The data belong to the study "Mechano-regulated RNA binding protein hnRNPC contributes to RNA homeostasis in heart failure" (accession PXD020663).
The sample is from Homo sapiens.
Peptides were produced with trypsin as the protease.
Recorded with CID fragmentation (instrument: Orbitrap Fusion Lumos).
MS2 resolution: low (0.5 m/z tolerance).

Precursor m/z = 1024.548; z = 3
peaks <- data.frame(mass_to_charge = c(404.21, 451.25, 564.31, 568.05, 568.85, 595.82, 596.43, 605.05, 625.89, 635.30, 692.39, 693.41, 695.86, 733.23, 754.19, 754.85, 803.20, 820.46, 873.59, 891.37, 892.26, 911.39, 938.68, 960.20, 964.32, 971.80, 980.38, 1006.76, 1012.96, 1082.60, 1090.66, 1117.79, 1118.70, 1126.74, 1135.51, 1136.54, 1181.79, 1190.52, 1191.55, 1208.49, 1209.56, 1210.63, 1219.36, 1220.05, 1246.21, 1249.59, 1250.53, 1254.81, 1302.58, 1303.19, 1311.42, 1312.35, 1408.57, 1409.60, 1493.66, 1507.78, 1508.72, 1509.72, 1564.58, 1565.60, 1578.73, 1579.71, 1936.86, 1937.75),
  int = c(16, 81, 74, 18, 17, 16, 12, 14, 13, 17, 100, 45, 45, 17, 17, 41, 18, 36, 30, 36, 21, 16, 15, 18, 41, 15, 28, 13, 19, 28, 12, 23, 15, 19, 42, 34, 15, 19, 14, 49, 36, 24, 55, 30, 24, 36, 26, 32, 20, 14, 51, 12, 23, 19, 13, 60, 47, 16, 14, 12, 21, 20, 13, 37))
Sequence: (+304.21)-VSNGAGTMSVSLVADENPFAQGALK(+304.21) [firm, 99%]
Modified residues: a TMTpro tag on the N-terminus and a TMTpro tag on K25; Explained intensity: 66%; Cleavages seen: 13 of 24; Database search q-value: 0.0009; Source protein: Gelsolin (GSN, P06396); Position in protein: 303-327; Species: Homo sapiens; Order not fixed by the main ion series: S2-A5, G6-V10, S11-L12, D15-E16, P18-A20
Assigned peaks:
  692.39 y4
  451.25 y1
  564.31 y2
  1507.78 b13
  1219.36 b22 2+
  1311.42 b24 2+
  1208.49 b10
  1508.72 b13 isotope
  693.41 y4 isotope
  695.86 b12-H2O 2+
  1135.51 y8
  754.85 b13 2+
  891.37 b7 or y6
  820.46 y5
  1209.56 b10 isotope
  1249.59 y9
  1136.54 y8 isotope
  1254.81 b23 2+
  1250.53 y9 isotope
  1408.57 b12
  1578.73 b14
  1579.71 b14 isotope
  1302.58 b24-H2O 2+ or b24-NH3 2+
  1190.52 b10-H2O or b21 2+
  1409.60 b12 isotope
  1126.74 b20 2+
  635.30 y3
  733.23 b5
  404.21 b1
  1564.58 y12
  1936.86 b17
  1493.66 y11
  1565.60 y12 isotope